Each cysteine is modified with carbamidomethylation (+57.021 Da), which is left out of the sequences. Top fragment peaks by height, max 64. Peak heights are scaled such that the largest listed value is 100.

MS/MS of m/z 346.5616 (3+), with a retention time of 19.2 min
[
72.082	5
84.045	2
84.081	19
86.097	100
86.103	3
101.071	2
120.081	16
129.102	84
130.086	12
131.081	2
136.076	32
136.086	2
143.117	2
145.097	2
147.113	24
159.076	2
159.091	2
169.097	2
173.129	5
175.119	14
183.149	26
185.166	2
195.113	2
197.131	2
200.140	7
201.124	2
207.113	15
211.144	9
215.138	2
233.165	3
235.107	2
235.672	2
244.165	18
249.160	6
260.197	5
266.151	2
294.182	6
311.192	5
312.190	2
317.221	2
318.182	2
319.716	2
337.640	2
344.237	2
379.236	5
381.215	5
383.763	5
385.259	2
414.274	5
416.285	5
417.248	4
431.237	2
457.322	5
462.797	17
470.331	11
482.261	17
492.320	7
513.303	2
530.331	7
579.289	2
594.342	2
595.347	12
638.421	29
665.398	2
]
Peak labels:
147.11 y(1)+ +K
260.20 y(2)+ +I
470.33 y(4)+ +PI
235.67 y(4)++
638.42 y(6)+ +PA
319.72 y(6)++
383.76 y(7)++ +K
462.80 y(9)++ +SA
201.12 b(2)+ +IS
249.16 b(5)++ +AKP
665.40 b(7)+ +AP
129.10 y(1)-H2O+
130.09 y(1)-NH3+
173.13 a(2)+
244.17 a(3)+
266.15 int(PAP)
379.24 int(PAPI)
492.32 int(PAPII)
84.08 imm K-NH3
86.10 imm L/I
Peptide candidates: {"ISAKPAPIIK": "99%"}
PTMs: none | Precursor mass error: -1.4 ppm | Protein's organism: Psylliodes chrysocephalus | Residues whose order the peaks leave open: none

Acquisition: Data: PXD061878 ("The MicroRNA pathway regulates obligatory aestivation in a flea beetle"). Biological source: Psylliodes chrysocephalus. Conditions of this sample: material: whole body, adult females (pool of 4). Protease: trypsin. Fragmentation by HCD; spectra measured on Q Exactive.